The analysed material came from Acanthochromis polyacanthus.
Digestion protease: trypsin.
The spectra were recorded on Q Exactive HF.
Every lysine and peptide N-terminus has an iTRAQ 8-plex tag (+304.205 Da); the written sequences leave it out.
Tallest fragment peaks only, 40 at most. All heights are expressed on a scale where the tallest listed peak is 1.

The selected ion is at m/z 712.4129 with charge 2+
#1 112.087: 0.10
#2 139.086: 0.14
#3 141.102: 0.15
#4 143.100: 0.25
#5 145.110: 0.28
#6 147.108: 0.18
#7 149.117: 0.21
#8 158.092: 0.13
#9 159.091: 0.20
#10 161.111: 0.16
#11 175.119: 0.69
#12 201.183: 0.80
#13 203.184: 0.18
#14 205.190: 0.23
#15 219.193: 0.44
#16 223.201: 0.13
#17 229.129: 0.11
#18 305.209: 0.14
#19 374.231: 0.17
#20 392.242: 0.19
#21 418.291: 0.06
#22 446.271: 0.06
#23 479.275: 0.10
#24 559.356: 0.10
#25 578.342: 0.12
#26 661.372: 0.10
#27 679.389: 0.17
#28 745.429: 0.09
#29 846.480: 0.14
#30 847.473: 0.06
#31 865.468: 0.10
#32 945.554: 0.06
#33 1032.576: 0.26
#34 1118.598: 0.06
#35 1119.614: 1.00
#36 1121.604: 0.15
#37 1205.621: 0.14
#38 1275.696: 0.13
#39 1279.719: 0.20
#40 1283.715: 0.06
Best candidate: SSVTWLSLAR
Chance of being right: 99%
Theoretical neutral mass: 1422.8138 Da; Share of listed intensity explained: 36%; Protein match: Sodium/potassium-transporting ATPase subunit alpha (A0A3Q1G984); Location: 401-410; Species: Acanthochromis polyacanthus
Fragment matches:
#1 112.087: 0.10 "imm(R-NH3)"
#2 139.086: 0.14 "?"
#3 141.102: 0.15 "?"
#4 143.100: 0.25 "?"
#5 145.110: 0.28 "?"
#6 147.108: 0.18 "?"
#7 149.117: 0.21 "?"
#8 158.092: 0.13 "y1-NH3"
#9 159.091: 0.20 "imm(W)"
#10 161.111: 0.16 "?"
#11 175.119: 0.69 "y1"
#12 201.183: 0.80 "?"
#13 203.184: 0.18 "?"
#14 205.190: 0.23 "?"
#15 219.193: 0.44 "?"
#16 223.201: 0.13 "?"
#17 229.129: 0.11 "y2-NH3"
#18 305.209: 0.14 "tag ion"
#19 374.231: 0.17 "?"
#20 392.242: 0.19 "b1"
#21 418.291: 0.06 "?"
#22 446.271: 0.06 "y4"
#23 479.275: 0.10 "b2"
#24 559.356: 0.10 "y5"
#25 578.342: 0.12 "b3"
#26 661.372: 0.10 "b4-H2O"
#27 679.389: 0.17 "b4"
#28 745.429: 0.09 "y6"
#29 846.480: 0.14 "y7"
#30 847.473: 0.06 "?"
#31 865.468: 0.10 "b5"
#32 945.554: 0.06 "y8"
#33 1032.576: 0.26 "y9"
#34 1118.598: 0.06 "?"
#35 1119.614: 1.00 "?"
#36 1121.604: 0.15 "?"
#37 1205.621: 0.14 "?"
#38 1275.696: 0.13 "?"
#39 1279.719: 0.20 "?"
#40 1283.715: 0.06 "?"